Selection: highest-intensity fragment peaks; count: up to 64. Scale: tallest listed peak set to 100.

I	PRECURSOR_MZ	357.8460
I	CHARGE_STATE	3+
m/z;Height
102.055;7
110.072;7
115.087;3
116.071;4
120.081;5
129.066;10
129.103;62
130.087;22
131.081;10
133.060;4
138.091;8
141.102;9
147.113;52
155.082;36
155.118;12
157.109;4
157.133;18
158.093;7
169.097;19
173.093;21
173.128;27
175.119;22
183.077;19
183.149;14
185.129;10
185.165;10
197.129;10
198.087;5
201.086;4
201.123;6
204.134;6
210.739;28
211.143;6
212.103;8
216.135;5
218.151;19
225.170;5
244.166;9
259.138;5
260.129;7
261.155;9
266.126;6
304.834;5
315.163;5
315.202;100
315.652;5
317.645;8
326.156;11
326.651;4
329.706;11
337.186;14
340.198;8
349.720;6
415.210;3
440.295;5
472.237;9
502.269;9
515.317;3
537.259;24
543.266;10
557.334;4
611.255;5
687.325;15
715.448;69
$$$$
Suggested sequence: EALAGSAGHMK
Confidence in the match: high
Next best: none close
Mods: none | Mass error: -1.6 ppm | Share of listed intensity explained: 26% | Protein: Putative ribosomal RNA large subunit methyltransferase YwbD (ywbD, P39587) | Protein positions: 24-34 | Organism: Bacillus subtilis | Neutral mass: 1070.516 Da
Peak identities: 147.11 (y1); 415.21 (y3); 472.24 (y4); 543.27 (y5); 315.65 (y6²⁺); 687.33 (y7); 201.09 (b2); 129.10 (y1-H2O); 130.09 (y1-NH3); 183.08 (b2-H2O); 102.06 (a1); 173.09 (a2); 110.07 (imm(H))

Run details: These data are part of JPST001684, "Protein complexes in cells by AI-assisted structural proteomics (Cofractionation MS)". The sample material stems from Bacillus subtilis subsp. subtilis str. 168. Sample conditions: strain: 168. Proteins were subjected to digestion with trypsin. Measurements were performed with Q Exactive as the instrument.